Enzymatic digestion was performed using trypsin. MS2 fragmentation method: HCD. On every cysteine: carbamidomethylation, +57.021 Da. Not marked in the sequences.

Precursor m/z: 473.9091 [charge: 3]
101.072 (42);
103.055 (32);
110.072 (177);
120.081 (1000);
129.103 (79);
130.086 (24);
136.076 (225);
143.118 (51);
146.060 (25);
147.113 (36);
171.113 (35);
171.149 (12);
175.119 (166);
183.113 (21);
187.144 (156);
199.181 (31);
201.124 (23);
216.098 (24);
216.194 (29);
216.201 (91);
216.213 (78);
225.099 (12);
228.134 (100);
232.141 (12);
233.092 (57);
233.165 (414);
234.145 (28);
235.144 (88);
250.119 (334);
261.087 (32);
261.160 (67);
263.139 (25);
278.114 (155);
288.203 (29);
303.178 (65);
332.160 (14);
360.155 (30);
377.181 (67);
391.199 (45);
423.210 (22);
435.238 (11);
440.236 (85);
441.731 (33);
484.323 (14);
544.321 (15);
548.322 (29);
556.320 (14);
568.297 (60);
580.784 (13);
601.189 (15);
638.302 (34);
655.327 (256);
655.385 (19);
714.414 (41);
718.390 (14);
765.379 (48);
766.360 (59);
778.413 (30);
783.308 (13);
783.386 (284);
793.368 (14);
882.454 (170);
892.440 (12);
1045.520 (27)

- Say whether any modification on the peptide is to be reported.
  No modifications to list.

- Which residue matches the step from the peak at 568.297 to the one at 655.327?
  The gap equals 87.030 and corresponds to serine (S), which has a residue mass of 87.032.

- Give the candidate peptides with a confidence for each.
  FLNYVQSQHQR (confidence 0.99)

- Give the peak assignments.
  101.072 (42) [imm. Q];
103.055 (32) [unknown];
110.072 (177) [imm. H];
120.081 (1000) [imm. F];
129.103 (79) [unknown];
130.086 (24) [unknown];
136.076 (225) [imm. Y];
143.118 (51) [unknown];
146.060 (25) [unknown];
147.113 (36) [unknown];
171.113 (35) [unknown];
171.149 (12) [unknown];
175.119 (166) [y1];
183.113 (21) [unknown];
187.144 (156) [unknown];
199.181 (31) [unknown];
201.124 (23) [unknown];
216.098 (24) [internal QS];
216.194 (29) [unknown];
216.201 (91) [unknown];
216.213 (78) [unknown];
225.099 (12) [unknown];
228.134 (100) [internal LN];
232.141 (12) [unknown];
233.092 (57) [unknown];
233.165 (414) [a2];
234.145 (28) [unknown];
235.144 (88) [internal YV-28];
250.119 (334) [internal NY-28];
261.087 (32) [unknown];
261.160 (67) [b2];
263.139 (25) [internal YV];
278.114 (155) [internal NY];
288.203 (29) [unknown];
303.178 (65) [y2];
332.160 (14) [unknown];
360.155 (30) [unknown];
377.181 (67) [internal NYV];
391.199 (45) [internal LNY];
423.210 (22) [y3-17];
435.238 (11) [unknown];
440.236 (85) [y3];
441.731 (33) [y7(2+)];
484.323 (14) [unknown];
544.321 (15) [unknown];
548.322 (29) [unknown];
556.320 (14) [unknown];
568.297 (60) [y4];
580.784 (13) [unknown];
601.189 (15) [unknown];
638.302 (34) [y5-17];
655.327 (256) [y5];
655.385 (19) [unknown];
714.414 (41) [unknown];
718.390 (14) [unknown];
765.379 (48) [unknown];
766.360 (59) [y6-17];
778.413 (30) [unknown];
783.308 (13) [unknown];
783.386 (284) [y6];
793.368 (14) [unknown];
882.454 (170) [y7];
892.440 (12) [unknown];
1045.520 (27) [y8]